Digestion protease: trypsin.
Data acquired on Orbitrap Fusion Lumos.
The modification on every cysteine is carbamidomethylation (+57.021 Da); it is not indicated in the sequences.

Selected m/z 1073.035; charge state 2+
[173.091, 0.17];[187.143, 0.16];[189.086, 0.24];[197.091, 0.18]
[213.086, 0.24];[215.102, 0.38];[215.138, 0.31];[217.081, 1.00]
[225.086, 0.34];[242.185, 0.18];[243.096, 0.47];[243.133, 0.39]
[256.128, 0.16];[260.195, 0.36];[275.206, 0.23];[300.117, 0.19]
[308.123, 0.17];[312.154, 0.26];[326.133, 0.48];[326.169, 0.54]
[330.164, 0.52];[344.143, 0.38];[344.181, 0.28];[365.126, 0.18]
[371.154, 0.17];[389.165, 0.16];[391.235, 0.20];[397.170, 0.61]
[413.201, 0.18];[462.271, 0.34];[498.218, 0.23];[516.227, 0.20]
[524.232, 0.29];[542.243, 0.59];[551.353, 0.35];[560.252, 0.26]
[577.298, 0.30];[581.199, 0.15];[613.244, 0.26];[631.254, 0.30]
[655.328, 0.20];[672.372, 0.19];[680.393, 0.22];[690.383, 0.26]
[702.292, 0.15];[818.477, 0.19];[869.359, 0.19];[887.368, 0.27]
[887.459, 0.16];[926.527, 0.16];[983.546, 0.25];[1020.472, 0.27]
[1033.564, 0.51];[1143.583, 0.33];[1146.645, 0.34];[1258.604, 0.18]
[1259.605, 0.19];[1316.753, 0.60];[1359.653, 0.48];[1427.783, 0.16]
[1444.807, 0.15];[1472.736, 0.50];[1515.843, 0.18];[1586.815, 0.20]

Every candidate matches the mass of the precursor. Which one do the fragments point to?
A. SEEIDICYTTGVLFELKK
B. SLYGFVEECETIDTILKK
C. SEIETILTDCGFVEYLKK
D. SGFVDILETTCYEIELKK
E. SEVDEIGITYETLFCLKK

Option C. Match counts for b and y ions: 2 for A, 1 for B, 13 for C, 1 for D and 2 for E.

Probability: 0.99
Fragment ions: 189.086 a2 | 217.081 b2 | 275.206 y2 | 312.154 b3-18 | 326.169 int IET-18 | 330.164 b3 | 344.181 int IET | 365.126 int CGF | 542.243 b5-18 | 551.353 y4 | 560.252 b5 | 655.328 b6-18 | 680.393 y5 | 887.459 b8 | 926.527 y7 | 983.546 y8 | 1143.583 y9 | 1258.604 y10 | 1259.605 y10 isotope | 1359.653 y11 | 1472.736 y12